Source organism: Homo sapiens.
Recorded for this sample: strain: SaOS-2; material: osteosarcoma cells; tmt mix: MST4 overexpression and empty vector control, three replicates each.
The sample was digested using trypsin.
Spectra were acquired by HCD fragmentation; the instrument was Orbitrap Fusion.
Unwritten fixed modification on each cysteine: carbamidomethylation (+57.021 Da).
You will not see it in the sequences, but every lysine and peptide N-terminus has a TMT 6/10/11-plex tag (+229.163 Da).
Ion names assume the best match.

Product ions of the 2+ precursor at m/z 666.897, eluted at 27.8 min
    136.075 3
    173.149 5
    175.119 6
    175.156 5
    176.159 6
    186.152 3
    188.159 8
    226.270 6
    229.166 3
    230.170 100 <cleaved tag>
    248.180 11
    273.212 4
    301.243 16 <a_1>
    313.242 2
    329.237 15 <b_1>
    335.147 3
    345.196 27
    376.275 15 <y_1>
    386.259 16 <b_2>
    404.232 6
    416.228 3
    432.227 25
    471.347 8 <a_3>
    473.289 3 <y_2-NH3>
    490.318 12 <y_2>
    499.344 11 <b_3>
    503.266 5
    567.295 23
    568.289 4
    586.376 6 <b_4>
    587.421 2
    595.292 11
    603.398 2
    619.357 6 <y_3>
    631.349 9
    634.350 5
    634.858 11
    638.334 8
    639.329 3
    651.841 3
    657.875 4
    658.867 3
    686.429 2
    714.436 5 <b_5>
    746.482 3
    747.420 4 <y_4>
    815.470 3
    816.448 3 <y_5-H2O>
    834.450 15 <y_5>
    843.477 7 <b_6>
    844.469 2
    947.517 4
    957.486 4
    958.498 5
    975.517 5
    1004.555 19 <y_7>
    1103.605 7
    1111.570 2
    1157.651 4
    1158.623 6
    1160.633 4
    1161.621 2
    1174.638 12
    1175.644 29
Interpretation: VGISQENK
Probability: 0.99
Close rivals: n/a
Modified residues: only the fixed ones
Chemical formula: C52[13C]8H103N13[15N]2O18
Intensity explained: 45%
Bond coverage: 7 of 7
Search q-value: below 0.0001
Organism: Homo sapiens
Observed mass: 1331.779 Da